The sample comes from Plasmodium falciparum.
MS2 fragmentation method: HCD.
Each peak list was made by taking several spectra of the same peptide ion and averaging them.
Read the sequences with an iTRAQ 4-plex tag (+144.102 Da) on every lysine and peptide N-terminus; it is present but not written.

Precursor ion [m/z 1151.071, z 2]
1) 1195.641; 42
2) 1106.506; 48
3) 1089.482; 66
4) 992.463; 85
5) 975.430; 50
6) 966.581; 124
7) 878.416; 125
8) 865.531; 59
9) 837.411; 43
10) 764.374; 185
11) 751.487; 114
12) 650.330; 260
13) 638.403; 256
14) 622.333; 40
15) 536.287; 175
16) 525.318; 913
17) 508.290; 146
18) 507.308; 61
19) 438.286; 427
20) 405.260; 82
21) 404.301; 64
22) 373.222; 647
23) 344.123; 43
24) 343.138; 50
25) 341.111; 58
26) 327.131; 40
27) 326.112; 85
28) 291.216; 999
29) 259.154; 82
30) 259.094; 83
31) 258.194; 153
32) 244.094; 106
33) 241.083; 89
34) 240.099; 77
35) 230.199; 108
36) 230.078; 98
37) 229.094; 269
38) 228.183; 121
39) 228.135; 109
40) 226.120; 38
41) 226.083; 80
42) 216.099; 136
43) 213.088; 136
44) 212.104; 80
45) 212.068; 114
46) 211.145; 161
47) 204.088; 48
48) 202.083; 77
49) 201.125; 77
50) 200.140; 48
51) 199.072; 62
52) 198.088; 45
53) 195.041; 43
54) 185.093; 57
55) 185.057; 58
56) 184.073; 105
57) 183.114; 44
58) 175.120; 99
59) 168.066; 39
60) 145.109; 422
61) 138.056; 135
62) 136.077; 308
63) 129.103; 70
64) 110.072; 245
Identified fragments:
| m/z | ion |
|---|---|
| 136.08 | imm Y |
| 145.11 | tag ion |
| 183.11 | int(IS-H2O) |
| 198.09 | int(TN-H2O) |
| 200.14 | int(NL-CO) |
| 201.13 | int(IS) |
| 202.08 | int(ND-CO) |
| 216.10 | int(TN) |
| 228.14 | int(NL) |
| 229.09 | int(NN) |
| 230.08 | int(ND) |
| 230.20 | a1 |
| 258.19 | b1 |
| 291.22 | y1 |
| 343.14 | int(NNN) |
| 344.12 | int(NND) |
| 373.22 | b2 |
| 438.29 | y2 |
| 507.31 | y3-H2O |
| 508.29 | a3 |
| 525.32 | y3 |
| 536.29 | b3 |
| 622.33 | a4 |
| 638.40 | y4 |
| 650.33 | b4 |
| 751.49 | y5 |
| 764.37 | b5 |
| 865.53 | y6 |
| 878.42 | b6 |
| 966.58 | y7 |
| 975.43 | b7-NH3 |
| 992.46 | b7 |
| 1089.48 | b8-NH3 |
| 1106.51 | b8 |
| 1195.64 | y9 |
Rank 1: LDYNNNNNNDTNLISFK, secure
PTMs: only the fixed ones; Formula: C93[13C]6H153N27[15N]2O34; Explained intensity: 73%; Bond coverage: 15 of 16